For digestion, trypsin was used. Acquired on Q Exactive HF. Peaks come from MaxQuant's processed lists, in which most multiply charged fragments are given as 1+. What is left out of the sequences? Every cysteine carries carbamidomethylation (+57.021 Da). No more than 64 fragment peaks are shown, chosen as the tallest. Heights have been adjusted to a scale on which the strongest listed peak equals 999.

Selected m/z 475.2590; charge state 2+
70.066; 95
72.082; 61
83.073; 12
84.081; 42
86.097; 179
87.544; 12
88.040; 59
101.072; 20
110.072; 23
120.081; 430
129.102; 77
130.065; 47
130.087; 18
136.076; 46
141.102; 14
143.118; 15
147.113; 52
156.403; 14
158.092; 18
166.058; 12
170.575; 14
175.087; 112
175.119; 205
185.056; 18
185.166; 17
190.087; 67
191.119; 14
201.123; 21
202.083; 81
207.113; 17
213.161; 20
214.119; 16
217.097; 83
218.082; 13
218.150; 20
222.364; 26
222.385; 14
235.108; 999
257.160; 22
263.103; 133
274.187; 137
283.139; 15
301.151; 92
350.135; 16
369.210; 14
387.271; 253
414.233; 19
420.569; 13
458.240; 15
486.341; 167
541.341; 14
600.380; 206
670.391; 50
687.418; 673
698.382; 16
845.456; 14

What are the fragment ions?
175.119 is y1 +R, 274.187 is y2 +V, 387.271 is y3 +I, 486.341 is y4 +V, 600.380 is y5 +N, 687.418 is y6 +S, 263.103 is b2 +DF, 350.135 is b3 +S, 158.092 is y1-NH3, 257.160 is y2-NH3, 670.391 is y6-NH3, 88.040 is a1, 235.108 is a2, 185.166 is int VI-CO, 202.083 is int SN, 213.161 is int VI, 214.119 is int NV, 283.139 is int SNV-H2O, 301.151 is int SNV, 414.233 is int SNVI, 72.082 is imm. V, 86.097 is imm. L/I, 120.081 is imm. F

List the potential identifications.
DFSNVIVR
P(correct): 99%

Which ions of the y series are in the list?
y1, y2, y3, y4, y5 and y6.